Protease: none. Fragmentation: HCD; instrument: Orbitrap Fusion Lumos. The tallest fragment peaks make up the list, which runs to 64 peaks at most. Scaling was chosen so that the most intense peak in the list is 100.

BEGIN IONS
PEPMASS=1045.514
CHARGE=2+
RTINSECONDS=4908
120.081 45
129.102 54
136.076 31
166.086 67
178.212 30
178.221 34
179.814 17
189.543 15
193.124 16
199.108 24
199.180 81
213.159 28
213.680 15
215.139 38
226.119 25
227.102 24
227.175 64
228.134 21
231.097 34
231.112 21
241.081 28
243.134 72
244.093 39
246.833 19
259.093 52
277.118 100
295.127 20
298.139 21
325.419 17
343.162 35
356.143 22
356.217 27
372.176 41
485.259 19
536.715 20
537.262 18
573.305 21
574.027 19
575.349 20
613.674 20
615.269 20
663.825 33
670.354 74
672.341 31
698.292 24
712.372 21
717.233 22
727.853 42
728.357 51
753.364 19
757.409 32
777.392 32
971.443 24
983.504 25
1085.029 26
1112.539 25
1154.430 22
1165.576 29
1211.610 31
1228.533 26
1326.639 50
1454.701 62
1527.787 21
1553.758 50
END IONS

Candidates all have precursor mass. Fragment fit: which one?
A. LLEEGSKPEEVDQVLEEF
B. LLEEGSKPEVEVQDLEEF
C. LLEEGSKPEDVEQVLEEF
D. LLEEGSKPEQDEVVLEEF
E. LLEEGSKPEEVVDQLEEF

Answer: A, LLEEGSKPEEVDQVLEEF.

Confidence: 99%
Marked peaks:
120.081  imm(F)
166.086  y1
199.180  a2
227.175  b2
277.118  y2-H2O
295.127  y2
343.162  internal-VDQ
356.143  internal-PEE
356.217  b3
372.176  internal-LEE
485.259  b4
537.262  y4
663.825  b12++
727.853  b13++
728.357  b13++ isotope
757.409  b7
777.392  b14++
983.504  b9
1112.539  b10
1211.610  b11
1326.639  b12
1454.701  b13
1553.758  b14